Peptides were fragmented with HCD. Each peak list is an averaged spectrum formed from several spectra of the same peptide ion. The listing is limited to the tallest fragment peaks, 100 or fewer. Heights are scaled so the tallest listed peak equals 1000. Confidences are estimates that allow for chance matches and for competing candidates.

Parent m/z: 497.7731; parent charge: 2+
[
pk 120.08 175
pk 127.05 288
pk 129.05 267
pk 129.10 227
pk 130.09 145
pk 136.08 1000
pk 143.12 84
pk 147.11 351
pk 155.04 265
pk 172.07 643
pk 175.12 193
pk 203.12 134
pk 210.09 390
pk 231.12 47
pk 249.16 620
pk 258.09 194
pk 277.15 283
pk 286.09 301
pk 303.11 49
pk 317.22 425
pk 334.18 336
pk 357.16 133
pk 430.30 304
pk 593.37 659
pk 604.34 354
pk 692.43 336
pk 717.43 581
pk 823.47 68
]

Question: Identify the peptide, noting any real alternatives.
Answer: GNMVYLGIK
Assignment confidence: very strong, 99%

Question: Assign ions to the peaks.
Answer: 147.11 = y1, 317.22 = y3, 430.30 = y4, 593.37 = y5, 692.43 = y6, 823.47 = y7, 172.07 = b2, 303.11 = b3, 129.10 = y1-H2O, 130.09 = y1-NH3, 155.04 = b2-NH3, 286.09 = b3-NH3, 203.12 = int(MV-CO), 231.12 = int(MV), 249.16 = int(YL-CO), 277.15 = int(YL), 334.18 = int(YLG), 136.08 = Y immonium

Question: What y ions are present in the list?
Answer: y1, y3, y4, y5, y6 and y7.